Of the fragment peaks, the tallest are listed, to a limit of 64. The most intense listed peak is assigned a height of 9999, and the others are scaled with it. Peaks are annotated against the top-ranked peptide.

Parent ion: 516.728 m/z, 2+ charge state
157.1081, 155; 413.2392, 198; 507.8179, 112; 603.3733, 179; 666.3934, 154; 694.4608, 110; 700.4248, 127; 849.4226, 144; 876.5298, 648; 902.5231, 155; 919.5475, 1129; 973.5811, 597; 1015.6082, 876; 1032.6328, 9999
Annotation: none
Leading candidate: QPDDSEQTL
Match confidence: 60%
Not ruled out: something unlisted (prob. 40%)
Observed mass: 1031.441 Da

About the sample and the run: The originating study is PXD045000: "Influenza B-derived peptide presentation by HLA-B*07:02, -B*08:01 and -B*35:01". The sample was obtained from Homo sapiens. Recorded for this sample: strain: C1R.B*07:02; material: B-lymphoblastoid cells; genotype: transfected with HLA-B*07:02; treatment: uninfected; extract: HLA class I peptides immunopurified with W6/32 antibody; fraction: pool 6. No digest: the peptides were measured without adding a protease. Note that the instrument was Q Exactive.